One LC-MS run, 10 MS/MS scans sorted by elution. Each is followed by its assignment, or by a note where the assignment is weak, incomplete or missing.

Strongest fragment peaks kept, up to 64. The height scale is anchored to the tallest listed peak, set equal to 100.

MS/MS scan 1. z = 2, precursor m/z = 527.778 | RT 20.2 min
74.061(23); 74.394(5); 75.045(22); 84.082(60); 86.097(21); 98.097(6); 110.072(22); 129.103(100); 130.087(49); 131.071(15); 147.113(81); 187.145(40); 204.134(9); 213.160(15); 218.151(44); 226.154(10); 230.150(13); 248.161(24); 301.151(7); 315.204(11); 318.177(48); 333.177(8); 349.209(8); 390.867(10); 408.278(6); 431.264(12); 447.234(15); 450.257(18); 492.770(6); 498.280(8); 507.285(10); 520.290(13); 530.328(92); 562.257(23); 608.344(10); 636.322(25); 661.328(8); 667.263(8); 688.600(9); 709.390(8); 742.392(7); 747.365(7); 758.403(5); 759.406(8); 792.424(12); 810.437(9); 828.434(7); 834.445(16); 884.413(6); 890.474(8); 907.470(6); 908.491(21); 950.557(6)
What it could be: unknown
Neutral mass: 1053.541 Da

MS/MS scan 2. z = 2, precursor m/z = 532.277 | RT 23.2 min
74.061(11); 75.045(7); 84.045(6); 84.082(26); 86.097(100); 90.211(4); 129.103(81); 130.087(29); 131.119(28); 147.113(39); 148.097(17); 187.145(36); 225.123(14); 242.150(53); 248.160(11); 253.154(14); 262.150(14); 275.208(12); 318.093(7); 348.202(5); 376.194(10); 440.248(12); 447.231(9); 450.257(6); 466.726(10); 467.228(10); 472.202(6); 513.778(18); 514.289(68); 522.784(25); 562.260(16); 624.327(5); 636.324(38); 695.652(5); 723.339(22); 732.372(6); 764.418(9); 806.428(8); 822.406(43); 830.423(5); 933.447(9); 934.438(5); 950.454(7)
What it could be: {"IQVSDDMKK": 0.90}
Matched intensity: 53% | Protein: ATP-dependent protease ATPase subunit ClpY (PF3D7_0907400, Q8I377) | Organism: Plasmodium falciparum | Neutral mass: 1062.539 Da
Identified fragments:
  86.097 L/I immonium
  129.103 y1-H2O
  242.150 b2
  822.406 y7
  147.113 y1
  130.087 y1-NH3
  84.082 K-NH3 immonium
  723.339 y6
  225.123 b2-NH3
  275.208 y2
  467.228 y8-H2O^2 13C
  466.726 y8-H2O^2
  950.454 y8
  318.093 internal-SDD
  84.045 Q-NH3 immonium

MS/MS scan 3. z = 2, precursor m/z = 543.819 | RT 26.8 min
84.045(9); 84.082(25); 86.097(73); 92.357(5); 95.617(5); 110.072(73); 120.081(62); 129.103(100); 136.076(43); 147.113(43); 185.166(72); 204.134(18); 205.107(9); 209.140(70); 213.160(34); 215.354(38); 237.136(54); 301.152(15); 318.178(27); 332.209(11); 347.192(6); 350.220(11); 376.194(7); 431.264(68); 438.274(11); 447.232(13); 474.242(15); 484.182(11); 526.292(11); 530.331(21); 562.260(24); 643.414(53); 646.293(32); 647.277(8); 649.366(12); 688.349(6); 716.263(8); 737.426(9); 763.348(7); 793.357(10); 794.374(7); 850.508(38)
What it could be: {"HVILADYKK": 0.50, "none of these": 0.50}
Neutral mass: 1085.623 Da
Identified fragments:
  129.103 y1-H2O
  86.097 L/I immonium
  110.072 H immonium
  209.140 a2
  237.136 b2
  147.113 y1
  136.076 Y immonium
  850.508 y7
  84.082 K-NH3 immonium
  649.366 b6
  350.220 b3
  438.274 y3
  332.209 b3-H2O
  737.426 y6

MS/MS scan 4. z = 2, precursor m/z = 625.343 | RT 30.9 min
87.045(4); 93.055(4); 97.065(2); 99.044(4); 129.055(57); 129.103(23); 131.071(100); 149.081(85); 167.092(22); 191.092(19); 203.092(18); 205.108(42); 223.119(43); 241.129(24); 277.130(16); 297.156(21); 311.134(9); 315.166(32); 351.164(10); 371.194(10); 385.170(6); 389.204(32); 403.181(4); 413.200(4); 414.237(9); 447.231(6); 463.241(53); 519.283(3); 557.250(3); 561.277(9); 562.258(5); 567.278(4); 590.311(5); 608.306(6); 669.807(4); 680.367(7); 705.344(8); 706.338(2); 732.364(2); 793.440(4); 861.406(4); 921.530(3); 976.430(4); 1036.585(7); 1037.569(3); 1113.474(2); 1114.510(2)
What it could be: {"NVDKIIYQEK": 0.80, "none of these": 0.20}
Neutral mass: 1248.671 Da
Identified fragments:
  129.103 y1-H2O
  311.134 b3-H2O
  680.367 y5
  1036.585 y8
  793.440 y6
  567.278 y4
  921.530 y7

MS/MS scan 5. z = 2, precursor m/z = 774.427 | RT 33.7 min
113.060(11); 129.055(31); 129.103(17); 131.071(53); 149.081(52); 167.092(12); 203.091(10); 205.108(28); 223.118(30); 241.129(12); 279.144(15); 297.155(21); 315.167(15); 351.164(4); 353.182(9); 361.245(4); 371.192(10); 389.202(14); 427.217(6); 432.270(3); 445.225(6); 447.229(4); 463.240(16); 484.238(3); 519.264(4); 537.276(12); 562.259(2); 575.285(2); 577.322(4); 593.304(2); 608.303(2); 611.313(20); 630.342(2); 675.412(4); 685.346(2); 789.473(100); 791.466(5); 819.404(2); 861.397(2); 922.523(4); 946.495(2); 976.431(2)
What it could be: unidentified
Neutral mass: 1546.839 Da

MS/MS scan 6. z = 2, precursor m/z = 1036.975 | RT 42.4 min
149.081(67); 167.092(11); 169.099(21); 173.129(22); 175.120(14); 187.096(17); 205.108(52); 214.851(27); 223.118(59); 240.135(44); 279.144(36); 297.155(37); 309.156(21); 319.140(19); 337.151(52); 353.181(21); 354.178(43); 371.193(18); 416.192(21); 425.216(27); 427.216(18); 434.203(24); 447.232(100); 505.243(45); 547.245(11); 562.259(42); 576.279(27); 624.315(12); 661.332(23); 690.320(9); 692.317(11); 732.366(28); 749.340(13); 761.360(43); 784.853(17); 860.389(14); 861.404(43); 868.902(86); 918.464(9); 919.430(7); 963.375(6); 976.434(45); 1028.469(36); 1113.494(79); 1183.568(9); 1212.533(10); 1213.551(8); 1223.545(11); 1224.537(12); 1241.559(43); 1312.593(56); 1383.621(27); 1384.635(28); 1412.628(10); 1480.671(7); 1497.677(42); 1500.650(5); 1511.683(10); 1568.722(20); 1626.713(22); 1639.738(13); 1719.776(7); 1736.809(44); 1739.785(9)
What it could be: unknown
Neutral mass: 2071.935 Da

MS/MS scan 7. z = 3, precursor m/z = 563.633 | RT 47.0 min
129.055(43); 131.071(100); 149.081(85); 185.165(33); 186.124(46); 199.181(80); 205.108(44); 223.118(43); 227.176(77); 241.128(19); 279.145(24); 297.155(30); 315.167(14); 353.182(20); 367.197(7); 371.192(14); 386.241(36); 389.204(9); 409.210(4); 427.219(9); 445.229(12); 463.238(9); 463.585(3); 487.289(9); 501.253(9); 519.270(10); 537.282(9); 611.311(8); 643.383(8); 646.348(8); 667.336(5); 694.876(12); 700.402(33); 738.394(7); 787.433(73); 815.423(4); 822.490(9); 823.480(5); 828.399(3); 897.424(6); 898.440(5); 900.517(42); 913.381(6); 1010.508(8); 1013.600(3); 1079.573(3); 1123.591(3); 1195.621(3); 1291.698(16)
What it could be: {"NVSPPALLNYEKESK": 0.80, "none of these": 0.20}
Neutral mass: 1687.877 Da
Identified fragments:
  186.124 a2
  1291.698 y11
  694.876 y12^2
  646.348 y11^2
  1010.508 y8
  738.394 y13^2
  897.424 y7
  1123.591 y9
  463.585 y12^3

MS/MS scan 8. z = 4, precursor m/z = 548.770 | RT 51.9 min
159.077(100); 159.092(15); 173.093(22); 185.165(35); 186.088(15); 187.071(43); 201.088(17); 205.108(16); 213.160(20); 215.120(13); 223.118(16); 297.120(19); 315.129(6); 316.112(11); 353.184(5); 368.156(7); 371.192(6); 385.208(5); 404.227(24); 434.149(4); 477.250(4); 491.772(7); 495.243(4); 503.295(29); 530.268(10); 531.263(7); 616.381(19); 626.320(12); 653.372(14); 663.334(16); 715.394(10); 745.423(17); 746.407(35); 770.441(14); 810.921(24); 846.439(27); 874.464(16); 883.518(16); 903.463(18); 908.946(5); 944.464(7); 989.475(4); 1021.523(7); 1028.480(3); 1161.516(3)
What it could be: no reliable match
Neutral mass: 2191.051 Da

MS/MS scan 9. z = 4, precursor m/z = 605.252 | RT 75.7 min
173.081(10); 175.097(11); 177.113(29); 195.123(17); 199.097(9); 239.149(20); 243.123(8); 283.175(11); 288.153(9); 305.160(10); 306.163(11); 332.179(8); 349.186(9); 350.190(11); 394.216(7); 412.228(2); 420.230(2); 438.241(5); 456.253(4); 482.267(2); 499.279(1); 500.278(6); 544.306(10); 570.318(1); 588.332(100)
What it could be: unknown
Neutral mass: 2416.979 Da

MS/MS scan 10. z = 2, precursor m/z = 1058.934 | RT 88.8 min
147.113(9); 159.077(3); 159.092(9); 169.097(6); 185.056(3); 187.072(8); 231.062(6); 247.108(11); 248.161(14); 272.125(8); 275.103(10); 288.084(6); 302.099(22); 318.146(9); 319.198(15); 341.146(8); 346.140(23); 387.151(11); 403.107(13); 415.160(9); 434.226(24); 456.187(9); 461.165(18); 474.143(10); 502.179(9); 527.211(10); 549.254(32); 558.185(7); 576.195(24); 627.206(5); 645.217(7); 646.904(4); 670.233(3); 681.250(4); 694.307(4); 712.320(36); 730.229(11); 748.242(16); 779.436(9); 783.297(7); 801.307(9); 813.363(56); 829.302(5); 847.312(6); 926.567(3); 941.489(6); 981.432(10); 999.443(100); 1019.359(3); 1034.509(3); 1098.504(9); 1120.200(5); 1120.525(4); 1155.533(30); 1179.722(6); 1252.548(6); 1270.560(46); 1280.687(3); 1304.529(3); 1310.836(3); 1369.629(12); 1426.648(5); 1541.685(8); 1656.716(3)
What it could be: unidentified
Neutral mass: 2115.853 Da

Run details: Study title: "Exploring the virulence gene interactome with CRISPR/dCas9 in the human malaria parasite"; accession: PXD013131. Species sampled: Plasmodium falciparum 3D7. Recorded for this sample: strain: 3D7. Protein cleavage by trypsin. For these measurements the instrument was Q Exactive HF-X and fragmentation was done by HCD.